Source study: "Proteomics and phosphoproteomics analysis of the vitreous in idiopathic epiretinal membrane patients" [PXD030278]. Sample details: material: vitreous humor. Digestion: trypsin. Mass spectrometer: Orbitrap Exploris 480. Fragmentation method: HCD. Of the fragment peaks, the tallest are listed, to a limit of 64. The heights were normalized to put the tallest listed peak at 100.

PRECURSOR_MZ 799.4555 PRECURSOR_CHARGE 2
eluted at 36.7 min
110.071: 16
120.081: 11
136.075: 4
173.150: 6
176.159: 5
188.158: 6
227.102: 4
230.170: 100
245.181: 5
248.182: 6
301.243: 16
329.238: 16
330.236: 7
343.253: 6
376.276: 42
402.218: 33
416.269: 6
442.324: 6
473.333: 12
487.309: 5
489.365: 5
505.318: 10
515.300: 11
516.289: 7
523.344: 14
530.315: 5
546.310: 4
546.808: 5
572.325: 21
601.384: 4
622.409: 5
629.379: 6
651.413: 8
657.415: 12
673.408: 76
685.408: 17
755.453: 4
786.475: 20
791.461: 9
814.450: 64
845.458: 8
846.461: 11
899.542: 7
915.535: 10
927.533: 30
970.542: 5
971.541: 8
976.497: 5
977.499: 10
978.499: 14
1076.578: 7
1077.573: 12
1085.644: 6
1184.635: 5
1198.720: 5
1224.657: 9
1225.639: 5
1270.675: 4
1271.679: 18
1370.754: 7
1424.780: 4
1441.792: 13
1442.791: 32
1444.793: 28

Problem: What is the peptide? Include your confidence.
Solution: (tmt)-VSGGVSEMVFK(tmt)
Conf.: 99%

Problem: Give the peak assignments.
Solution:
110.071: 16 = ?
120.081: 11 = immonium F
136.075: 4 = ?
173.150: 6 = ?
176.159: 5 = ?
188.158: 6 = ?
227.102: 4 = ?
230.170: 100 = intact tag
245.181: 5 = ?
248.182: 6 = ?
301.243: 16 = a_1
329.238: 16 = b_1
330.236: 7 = ?
343.253: 6 = ?
376.276: 42 = y_1
402.218: 33 = ?
416.269: 6 = b_2
442.324: 6 = ?
473.333: 12 = ?
487.309: 5 = ?
489.365: 5 = ?
505.318: 10 = ?
515.300: 11 = ?
516.289: 7 = ?
523.344: 14 = y_2
530.315: 5 = b_4
546.310: 4 = ?
546.808: 5 = ?
572.325: 21 = ?
601.384: 4 = a_5
622.409: 5 = y_3
629.379: 6 = b_5
651.413: 8 = ?
657.415: 12 = ?
673.408: 76 = ?
685.408: 17 = ?
755.453: 4 = ?
786.475: 20 = ?
791.461: 9 = ?
814.450: 64 = ?
845.458: 8 = b_7
846.461: 11 = ?
899.542: 7 = ?
915.535: 10 = ?
927.533: 30 = ?
970.542: 5 = ?
971.541: 8 = ?
976.497: 5 = b_8
977.499: 10 = ?
978.499: 14 = ?
1076.578: 7 = ?
1077.573: 12 = ?
1085.644: 6 = ?
1184.635: 5 = ?
1198.720: 5 = ?
1224.657: 9 = ?
1225.639: 5 = ?
1270.675: 4 = ?
1271.679: 18 = ?
1370.754: 7 = ?
1424.780: 4 = ?
1441.792: 13 = ?
1442.791: 32 = ?
1444.793: 28 = ?

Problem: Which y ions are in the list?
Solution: y1, y2 and y3.

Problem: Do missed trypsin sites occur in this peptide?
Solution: Zero missed sites.

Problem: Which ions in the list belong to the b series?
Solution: b1, b2, b4, b5, b7 and b8.

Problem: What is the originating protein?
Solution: Receptor-type tyrosine-protein phosphatase zeta (PTPRZ1, P23471), residues 112 to 122.